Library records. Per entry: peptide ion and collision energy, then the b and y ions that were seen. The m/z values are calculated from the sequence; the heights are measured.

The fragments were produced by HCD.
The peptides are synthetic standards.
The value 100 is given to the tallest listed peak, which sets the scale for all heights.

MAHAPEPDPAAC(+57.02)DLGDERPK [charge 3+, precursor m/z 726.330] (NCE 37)
147.113=25.9 "y1"
244.166=22.5 "y2"
340.144=100.0 "b3"
400.267=23.5 "y3"
411.181=72.2 "b4"
473.708=25.8 "b9^2+"
529.309=97.5 "y4"
637.276=28.3 "b6"
644.336=21.3 "y5"
664.817=41.8 "y12^2+"
701.358=64.0 "y6"
770.857=12.3 "y14^2+"
814.442=65.6 "y7"
849.356=65.5 "b8"
929.469=41.1 "y8"
1017.446=18.1 "b10"
1089.499=53.4 "y9"
1160.536=47.0 "y10"
1231.574=18.9 "y11"
1328.626=36.2 "y12"

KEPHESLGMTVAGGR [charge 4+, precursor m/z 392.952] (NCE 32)
175.119=29.8 "y1"
180.603=3.0 "y4^2+"
232.140=6.7 "y2"
258.145=6.8 "b2"
289.162=50.3 "y3"
354.669=5.8 "b6^2+"
360.199=100.0 "y4"
411.211=2.8 "b7^2+"
439.722=23.4 "b8^2+"
459.267=10.4 "y5"
492.257=3.7 "b4"
505.242=3.9 "b9^2+"
555.766=2.9 "b10^2+"
560.315=4.9 "y6"
621.299=10.8 "b5"
708.331=2.4 "b6"
878.437=16.2 "b8"
1009.477=5.2 "b9"

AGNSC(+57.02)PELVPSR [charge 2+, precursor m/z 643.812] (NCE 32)
129.066=2.7 "b2"
175.119=6.2 "y1"
243.109=7.0 "b3"
262.151=1.7 "y2"
330.141=12.9 "b4"
359.204=42.5 "y3"
399.229=5.0 "y7^2+"
458.272=12.2 "y4"
479.245=3.6 "y8^2+"
490.171=4.2 "b5"
571.356=10.5 "y5"
700.399=3.8 "y6"
716.267=0.6 "b7"
797.452=100.0 "y7"
957.482=14.6 "y8"
1044.514=8.5 "y9"
1158.557=0.6 "y10"